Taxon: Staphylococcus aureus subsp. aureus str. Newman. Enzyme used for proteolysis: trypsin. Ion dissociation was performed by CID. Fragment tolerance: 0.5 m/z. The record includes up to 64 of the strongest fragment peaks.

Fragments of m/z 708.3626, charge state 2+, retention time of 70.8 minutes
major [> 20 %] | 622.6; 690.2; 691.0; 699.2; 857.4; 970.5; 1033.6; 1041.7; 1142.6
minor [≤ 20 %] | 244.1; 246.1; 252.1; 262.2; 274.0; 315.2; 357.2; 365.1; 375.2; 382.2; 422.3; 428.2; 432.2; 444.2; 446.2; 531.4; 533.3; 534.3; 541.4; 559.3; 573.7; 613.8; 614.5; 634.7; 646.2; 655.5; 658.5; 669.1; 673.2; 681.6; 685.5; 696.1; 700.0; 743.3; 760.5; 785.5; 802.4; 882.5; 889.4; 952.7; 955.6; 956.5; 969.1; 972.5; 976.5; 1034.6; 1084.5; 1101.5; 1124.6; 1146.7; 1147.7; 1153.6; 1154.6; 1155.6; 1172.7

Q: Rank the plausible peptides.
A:
1. C(+57.02)ITALNEGLEAPK (prob. 99%)

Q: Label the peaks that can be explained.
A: 699.2 is prec-H2O²⁺, 1142.6 is y11, 857.4 is y8, 970.5 is y9, 1041.7 is y10, 614.5 is y6, 743.3 is y7, 246.1 is a2, 274.0 is b2, 559.3 is b5, 1101.5 is b10, 375.2 is b3, 1172.7 is b11, 315.2 is y3, 428.2 is b4-H2O, 444.2 is y4, 955.6 is b9-NH3, 244.1 is y2, 1155.6 is b11-NH3, 446.2 is b4, 1084.5 is b10-NH3, 541.4 is b5-H2O, 802.4 is b7, 357.2 is b3-H2O, 785.5 is b7-NH3, 1124.6 is y11-H2O, 531.4 is a5, 956.5 is b9-NH3+i, 972.5 is b9, 655.5 is b6-H2O, 673.2 is b6